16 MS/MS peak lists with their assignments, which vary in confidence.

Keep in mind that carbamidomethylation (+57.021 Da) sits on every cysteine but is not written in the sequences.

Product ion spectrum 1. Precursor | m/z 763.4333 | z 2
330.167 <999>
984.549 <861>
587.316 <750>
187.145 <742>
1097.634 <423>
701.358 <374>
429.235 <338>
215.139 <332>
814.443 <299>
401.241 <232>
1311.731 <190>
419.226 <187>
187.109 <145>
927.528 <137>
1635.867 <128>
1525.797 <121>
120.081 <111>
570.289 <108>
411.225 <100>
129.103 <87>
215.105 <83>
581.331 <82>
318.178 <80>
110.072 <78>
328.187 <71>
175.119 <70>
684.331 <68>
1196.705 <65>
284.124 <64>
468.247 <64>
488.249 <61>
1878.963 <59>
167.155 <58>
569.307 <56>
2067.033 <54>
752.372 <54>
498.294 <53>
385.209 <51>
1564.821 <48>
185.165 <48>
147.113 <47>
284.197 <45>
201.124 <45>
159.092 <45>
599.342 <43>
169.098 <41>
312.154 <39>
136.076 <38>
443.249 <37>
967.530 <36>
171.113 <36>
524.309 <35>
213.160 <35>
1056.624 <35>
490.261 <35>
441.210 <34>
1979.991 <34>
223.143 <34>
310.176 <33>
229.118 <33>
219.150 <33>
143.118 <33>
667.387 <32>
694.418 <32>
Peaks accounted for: nothing assigned
Likeliest peptide: none found
Observed mass: 1524.852 Da

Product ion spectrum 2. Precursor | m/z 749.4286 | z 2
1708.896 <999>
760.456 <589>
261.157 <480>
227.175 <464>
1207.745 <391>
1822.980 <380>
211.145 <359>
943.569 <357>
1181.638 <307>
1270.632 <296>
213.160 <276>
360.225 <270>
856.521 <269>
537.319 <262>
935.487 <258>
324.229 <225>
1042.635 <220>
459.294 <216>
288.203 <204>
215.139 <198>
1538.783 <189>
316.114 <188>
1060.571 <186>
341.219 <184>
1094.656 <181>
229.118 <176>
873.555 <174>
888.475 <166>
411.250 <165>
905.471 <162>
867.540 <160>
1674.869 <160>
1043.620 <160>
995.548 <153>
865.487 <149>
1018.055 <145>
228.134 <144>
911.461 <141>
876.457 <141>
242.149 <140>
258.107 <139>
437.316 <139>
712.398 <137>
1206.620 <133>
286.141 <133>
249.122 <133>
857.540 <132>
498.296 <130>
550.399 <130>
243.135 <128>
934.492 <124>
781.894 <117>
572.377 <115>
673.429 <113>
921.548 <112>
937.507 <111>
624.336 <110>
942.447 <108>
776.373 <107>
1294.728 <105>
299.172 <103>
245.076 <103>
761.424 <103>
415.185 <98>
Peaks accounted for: nothing assigned
Likeliest peptide: no peptide assigned
Observed mass: 1496.843 Da

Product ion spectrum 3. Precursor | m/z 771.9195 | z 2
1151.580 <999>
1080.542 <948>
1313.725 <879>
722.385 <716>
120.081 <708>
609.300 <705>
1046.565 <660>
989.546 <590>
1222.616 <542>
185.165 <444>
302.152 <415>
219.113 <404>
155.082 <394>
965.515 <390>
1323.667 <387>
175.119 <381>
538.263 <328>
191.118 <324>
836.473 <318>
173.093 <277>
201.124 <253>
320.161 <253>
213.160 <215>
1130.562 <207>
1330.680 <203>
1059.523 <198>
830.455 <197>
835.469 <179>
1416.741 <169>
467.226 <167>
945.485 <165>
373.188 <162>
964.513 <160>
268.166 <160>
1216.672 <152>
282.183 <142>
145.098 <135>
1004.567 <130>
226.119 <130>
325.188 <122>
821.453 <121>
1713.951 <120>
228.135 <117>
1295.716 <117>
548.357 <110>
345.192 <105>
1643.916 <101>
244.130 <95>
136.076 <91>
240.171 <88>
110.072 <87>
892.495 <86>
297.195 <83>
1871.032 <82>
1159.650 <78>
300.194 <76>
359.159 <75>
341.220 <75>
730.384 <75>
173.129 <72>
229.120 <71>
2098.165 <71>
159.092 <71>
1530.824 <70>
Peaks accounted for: nothing assigned
Likeliest peptide: none found
Observed mass: 1541.824 Da

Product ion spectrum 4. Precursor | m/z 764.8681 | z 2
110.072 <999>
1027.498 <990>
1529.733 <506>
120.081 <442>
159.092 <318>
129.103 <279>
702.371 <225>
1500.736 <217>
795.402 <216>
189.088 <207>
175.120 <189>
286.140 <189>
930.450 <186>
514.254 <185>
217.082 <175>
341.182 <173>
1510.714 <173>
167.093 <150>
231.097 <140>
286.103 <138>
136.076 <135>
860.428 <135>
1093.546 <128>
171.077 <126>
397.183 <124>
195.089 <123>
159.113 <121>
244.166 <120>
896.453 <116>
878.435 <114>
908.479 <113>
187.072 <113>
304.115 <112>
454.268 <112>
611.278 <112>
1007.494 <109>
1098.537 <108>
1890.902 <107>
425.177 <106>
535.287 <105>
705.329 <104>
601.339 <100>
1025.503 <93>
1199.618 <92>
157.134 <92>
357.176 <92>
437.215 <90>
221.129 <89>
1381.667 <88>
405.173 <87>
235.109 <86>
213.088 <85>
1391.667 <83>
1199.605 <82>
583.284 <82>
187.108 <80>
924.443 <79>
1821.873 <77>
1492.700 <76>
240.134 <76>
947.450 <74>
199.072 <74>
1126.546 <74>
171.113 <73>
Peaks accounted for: nothing assigned
Likeliest peptide: no peptide assigned
Observed mass: 1527.722 Da

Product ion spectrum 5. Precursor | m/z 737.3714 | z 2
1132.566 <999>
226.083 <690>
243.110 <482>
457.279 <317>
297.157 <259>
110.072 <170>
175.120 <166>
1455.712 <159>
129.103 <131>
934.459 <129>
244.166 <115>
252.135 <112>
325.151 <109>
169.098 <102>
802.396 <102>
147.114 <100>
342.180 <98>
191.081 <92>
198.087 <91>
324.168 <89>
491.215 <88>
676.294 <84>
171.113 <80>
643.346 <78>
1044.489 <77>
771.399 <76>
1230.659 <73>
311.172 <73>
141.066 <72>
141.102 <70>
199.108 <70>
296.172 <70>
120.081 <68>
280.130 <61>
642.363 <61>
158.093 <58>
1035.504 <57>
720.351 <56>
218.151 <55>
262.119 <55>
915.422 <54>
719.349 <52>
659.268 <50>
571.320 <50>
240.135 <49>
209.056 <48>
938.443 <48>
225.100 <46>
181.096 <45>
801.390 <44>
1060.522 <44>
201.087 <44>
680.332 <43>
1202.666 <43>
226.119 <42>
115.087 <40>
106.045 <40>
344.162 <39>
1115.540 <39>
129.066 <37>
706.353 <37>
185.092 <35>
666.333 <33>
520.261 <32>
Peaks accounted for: nothing assigned
Likeliest peptide: not identified
Observed mass: 1472.728 Da

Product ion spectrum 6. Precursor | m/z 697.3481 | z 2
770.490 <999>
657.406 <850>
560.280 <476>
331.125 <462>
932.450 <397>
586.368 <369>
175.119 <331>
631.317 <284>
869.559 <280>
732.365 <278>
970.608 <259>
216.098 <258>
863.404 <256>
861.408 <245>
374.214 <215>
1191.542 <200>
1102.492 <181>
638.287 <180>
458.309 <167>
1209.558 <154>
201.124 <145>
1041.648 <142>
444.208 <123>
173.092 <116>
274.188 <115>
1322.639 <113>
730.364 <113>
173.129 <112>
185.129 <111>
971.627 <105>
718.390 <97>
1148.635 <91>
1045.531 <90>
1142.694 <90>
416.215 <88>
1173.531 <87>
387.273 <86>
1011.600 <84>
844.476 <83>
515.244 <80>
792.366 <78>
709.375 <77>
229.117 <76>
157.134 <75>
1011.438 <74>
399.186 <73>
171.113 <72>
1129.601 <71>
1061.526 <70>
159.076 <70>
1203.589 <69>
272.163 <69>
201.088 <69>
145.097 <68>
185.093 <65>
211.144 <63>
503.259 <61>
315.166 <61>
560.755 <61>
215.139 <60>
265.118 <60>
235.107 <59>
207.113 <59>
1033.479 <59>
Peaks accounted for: nothing assigned
Likeliest peptide: unidentified
Observed mass: 1392.682 Da

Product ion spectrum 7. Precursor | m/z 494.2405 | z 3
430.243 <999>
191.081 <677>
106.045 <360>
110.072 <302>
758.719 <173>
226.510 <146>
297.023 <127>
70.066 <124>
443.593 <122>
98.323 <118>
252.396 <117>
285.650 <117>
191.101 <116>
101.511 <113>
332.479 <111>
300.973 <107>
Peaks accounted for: nothing assigned
Likeliest peptide: no reliable match
Observed mass: 1479.700 Da

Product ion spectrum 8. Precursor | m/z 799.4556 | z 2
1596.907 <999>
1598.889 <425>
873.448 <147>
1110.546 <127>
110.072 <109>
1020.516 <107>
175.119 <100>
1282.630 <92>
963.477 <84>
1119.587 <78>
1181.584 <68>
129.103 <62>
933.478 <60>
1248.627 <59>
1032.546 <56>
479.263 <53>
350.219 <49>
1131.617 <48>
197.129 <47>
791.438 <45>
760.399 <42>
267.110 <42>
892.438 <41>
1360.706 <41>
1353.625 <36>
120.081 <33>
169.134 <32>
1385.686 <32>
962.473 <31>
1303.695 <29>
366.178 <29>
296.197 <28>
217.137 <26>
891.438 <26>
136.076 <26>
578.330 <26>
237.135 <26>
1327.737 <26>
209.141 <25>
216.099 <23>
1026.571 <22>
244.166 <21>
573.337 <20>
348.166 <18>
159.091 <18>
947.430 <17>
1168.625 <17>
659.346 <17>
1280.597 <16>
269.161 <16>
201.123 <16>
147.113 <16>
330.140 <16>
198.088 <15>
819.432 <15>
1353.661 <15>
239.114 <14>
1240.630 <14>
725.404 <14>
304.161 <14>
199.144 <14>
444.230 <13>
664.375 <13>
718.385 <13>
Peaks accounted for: nothing assigned
Likeliest peptide: no reliable match
Observed mass: 1596.897 Da

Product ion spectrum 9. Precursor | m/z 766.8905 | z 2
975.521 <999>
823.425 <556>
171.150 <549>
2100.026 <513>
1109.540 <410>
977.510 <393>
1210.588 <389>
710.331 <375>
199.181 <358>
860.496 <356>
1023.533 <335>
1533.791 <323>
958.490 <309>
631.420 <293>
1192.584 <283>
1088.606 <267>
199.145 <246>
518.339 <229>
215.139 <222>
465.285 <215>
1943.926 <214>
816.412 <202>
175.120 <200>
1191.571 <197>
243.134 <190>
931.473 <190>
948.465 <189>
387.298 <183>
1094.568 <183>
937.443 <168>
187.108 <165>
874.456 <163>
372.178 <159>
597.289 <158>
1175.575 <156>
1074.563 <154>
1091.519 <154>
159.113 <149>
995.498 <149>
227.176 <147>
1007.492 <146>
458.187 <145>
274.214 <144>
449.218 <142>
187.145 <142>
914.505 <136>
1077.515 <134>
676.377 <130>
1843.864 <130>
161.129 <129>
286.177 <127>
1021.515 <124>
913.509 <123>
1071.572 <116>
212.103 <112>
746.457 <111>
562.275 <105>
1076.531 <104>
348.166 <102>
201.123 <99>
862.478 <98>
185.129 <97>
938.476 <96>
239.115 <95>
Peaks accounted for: nothing assigned
Likeliest peptide: no confident match
Observed mass: 1531.766 Da

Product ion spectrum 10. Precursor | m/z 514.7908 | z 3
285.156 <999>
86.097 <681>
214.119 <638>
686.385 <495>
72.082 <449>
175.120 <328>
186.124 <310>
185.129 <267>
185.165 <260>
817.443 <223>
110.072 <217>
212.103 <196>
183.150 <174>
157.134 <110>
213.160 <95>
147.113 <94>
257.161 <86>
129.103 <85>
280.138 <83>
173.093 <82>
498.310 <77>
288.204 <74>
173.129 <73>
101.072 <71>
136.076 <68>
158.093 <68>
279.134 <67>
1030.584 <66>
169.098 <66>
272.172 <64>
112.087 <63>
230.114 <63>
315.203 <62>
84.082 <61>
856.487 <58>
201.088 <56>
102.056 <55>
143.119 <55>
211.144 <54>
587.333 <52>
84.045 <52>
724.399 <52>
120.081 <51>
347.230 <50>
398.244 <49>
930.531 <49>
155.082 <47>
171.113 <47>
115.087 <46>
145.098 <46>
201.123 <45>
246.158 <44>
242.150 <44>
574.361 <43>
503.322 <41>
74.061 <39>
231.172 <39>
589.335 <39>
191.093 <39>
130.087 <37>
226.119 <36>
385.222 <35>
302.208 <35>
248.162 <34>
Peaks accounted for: nothing assigned
Likeliest peptide: unknown
Observed mass: 1541.351 Da

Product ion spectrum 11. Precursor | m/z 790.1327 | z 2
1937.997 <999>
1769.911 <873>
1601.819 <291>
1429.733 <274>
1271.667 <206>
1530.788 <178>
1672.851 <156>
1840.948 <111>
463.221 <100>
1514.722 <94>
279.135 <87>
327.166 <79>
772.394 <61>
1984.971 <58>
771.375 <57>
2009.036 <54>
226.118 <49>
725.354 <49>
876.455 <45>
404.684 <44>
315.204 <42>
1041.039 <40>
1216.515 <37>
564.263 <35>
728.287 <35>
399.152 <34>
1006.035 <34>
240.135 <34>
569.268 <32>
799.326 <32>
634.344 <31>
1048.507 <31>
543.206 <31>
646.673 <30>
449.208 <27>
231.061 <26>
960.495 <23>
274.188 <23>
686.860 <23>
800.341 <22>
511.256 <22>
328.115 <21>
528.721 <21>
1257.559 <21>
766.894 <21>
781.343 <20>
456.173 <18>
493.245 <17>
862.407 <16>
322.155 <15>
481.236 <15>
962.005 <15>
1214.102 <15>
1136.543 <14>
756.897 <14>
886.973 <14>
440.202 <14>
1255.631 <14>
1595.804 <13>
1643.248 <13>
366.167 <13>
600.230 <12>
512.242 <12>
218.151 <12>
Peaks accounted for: nothing assigned
Likeliest peptide: none found
Observed mass: 1578.251 Da

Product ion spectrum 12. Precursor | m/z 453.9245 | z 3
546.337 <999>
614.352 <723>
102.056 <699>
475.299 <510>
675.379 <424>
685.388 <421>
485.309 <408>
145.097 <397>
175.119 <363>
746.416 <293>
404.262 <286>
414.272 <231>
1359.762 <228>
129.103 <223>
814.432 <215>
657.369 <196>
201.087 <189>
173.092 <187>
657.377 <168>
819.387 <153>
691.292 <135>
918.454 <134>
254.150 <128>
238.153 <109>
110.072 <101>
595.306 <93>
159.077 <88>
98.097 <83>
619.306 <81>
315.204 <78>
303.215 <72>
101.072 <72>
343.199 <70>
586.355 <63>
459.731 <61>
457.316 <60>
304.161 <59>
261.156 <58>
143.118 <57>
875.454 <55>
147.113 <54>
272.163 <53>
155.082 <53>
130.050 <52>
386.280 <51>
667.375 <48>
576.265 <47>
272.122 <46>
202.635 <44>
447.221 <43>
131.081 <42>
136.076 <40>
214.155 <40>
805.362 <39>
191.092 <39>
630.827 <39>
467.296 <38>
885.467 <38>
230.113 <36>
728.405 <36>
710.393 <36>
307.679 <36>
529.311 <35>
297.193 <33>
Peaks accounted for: nothing assigned
Likeliest peptide: not identified
Observed mass: 1358.752 Da

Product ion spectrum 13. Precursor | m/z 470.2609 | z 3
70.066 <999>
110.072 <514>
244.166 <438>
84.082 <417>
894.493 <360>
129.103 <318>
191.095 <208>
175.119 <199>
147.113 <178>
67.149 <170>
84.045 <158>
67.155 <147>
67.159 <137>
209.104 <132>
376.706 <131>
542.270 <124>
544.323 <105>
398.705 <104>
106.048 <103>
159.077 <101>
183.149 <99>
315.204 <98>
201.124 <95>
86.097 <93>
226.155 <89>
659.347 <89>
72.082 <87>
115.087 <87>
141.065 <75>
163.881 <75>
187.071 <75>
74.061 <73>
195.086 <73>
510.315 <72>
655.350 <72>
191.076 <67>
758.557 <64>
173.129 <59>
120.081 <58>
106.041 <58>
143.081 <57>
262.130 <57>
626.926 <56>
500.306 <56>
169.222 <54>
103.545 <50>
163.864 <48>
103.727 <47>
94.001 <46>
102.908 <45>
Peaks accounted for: nothing assigned
Likeliest peptide: unassigned
Observed mass: 1407.761 Da

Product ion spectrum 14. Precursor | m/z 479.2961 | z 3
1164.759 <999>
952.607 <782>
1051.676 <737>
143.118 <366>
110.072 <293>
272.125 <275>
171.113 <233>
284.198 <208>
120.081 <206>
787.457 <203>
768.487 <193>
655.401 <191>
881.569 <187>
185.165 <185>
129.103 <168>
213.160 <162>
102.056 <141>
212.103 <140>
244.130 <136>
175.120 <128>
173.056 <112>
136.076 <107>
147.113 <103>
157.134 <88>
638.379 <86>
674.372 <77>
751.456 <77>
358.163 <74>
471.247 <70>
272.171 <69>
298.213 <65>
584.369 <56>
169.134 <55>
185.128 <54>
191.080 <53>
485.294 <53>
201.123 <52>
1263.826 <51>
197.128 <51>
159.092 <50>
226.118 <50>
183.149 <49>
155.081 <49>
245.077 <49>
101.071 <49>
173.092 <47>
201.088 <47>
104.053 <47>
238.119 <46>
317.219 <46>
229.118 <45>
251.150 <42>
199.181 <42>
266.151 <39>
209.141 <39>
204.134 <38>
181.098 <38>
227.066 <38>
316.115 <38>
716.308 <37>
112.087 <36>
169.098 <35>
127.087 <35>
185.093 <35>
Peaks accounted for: nothing assigned
Likeliest peptide: unknown
Observed mass: 1434.866 Da

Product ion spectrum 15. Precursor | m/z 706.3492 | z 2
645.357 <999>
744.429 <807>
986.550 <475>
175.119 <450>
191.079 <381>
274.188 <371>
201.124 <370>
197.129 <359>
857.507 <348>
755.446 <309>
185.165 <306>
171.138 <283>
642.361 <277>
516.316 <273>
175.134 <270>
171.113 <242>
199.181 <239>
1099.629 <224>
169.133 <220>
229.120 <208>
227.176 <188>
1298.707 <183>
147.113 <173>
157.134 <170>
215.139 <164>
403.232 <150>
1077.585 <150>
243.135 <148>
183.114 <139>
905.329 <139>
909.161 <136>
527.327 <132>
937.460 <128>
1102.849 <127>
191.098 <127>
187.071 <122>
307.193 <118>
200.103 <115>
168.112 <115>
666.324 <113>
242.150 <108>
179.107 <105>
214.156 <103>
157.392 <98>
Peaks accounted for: nothing assigned
Likeliest peptide: unidentified
Observed mass: 1410.684 Da

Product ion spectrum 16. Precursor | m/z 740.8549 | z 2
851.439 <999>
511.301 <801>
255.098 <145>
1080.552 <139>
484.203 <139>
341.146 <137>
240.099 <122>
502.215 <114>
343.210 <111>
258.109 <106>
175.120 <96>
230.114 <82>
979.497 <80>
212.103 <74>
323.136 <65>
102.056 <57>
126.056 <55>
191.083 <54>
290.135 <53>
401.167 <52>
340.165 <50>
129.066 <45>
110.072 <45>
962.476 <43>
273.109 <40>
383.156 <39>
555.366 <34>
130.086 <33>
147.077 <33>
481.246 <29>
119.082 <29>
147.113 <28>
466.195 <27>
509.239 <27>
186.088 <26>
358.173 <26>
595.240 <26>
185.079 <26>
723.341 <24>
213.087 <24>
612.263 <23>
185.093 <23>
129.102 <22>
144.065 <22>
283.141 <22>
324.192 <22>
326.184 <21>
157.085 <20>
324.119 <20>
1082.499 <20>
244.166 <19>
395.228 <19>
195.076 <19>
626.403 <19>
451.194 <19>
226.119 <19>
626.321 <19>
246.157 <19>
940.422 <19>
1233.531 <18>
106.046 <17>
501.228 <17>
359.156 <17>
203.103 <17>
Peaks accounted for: nothing assigned
Likeliest peptide: unidentified
Observed mass: 1479.695 Da

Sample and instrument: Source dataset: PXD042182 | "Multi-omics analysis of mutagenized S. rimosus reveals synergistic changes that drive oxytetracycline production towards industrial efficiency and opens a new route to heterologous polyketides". This one is from Streptomyces rimosus subsp. rimosus. Proteins were subjected to digestion with trypsin. Measured on Q Exactive HF. Processing: isotope clusters collapsed and converted to charge 1; other peaks left as measured.